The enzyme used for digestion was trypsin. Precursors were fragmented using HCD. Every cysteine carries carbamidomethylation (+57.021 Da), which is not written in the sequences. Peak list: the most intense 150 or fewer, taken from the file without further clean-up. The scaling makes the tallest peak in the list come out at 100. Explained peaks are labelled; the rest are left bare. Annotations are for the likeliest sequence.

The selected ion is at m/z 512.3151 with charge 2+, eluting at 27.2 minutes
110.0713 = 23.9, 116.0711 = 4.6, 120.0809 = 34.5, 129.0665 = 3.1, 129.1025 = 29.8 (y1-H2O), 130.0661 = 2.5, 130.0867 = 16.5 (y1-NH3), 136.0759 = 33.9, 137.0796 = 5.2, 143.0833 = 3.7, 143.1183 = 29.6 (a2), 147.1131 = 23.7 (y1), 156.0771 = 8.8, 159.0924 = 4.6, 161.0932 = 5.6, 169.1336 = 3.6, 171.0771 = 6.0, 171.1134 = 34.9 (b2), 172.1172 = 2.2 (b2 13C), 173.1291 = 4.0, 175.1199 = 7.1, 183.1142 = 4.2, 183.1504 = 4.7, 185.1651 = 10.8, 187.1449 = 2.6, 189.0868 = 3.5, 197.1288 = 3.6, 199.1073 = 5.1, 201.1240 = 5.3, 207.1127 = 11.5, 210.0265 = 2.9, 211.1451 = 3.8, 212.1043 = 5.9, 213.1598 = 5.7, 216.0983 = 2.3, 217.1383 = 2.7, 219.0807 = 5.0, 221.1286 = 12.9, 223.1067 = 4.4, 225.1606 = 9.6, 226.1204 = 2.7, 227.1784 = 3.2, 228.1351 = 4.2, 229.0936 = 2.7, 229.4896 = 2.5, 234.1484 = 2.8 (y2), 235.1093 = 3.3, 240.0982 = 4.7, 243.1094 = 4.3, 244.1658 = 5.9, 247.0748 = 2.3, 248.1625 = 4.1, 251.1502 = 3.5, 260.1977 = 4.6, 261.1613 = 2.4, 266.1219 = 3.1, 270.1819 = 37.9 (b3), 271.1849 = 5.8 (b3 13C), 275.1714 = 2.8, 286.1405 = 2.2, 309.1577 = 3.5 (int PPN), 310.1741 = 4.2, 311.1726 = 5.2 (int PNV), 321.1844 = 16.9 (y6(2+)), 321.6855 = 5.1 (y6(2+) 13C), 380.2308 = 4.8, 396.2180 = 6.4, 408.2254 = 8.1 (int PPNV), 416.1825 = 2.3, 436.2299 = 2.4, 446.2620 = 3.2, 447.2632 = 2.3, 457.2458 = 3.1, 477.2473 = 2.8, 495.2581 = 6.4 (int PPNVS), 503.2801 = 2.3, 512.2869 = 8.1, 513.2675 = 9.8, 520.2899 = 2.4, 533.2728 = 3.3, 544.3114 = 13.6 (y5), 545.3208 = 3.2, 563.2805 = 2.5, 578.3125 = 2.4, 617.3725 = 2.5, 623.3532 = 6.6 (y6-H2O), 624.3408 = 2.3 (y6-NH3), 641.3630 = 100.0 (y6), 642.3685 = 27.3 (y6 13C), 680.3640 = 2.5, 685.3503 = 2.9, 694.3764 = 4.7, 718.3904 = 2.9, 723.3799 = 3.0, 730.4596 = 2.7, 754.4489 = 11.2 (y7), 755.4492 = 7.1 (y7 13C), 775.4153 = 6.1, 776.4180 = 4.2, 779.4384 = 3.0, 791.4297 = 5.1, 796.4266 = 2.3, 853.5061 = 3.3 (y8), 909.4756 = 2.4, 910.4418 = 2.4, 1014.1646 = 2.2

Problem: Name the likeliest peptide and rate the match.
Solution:
#1 GLVLPPNVSK (firm, 99%)